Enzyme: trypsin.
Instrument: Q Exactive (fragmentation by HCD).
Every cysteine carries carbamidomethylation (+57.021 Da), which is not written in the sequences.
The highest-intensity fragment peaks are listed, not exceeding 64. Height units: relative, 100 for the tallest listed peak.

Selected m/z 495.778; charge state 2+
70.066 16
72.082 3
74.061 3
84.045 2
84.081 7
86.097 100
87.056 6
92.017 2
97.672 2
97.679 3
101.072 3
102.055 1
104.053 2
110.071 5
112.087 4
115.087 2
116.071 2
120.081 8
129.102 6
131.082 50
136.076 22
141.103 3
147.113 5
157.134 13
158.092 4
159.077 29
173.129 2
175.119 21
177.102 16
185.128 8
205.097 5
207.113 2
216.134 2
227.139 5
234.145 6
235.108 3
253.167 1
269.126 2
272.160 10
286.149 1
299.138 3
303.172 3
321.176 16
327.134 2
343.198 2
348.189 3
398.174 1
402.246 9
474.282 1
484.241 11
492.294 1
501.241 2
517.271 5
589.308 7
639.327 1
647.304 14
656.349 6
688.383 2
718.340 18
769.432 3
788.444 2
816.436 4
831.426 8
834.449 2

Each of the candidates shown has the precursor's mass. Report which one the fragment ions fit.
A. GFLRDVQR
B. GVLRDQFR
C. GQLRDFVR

A

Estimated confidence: 99%
Peaks accounted for: [(72.08, "imm V"), (84.05, "imm Q-NH3"), (86.10, "imm L/I"), (101.07, "imm Q"), (112.09, "imm R-NH3"), (120.08, "imm F"), (158.09, "y1-NH3"), (175.12, "y1"), (177.10, "a2"), (205.10, "b2"), (286.15, "y2-NH3"), (402.25, "y3"), (474.28, "b4"), (517.27, "y4"), (589.31, "b5"), (656.35, "y5-NH3"), (688.38, "b6"), (769.43, "y6-NH3"), (788.44, "a7"), (816.44, "b7")]
Probably mixed in: SALAYYSSK [z=2] - y1 147.11, b2 159.08, y2 234.15, b3 272.16, y3 321.18, b4 343.20, y4 484.24, y5 647.30, y6 718.34, y7 831.43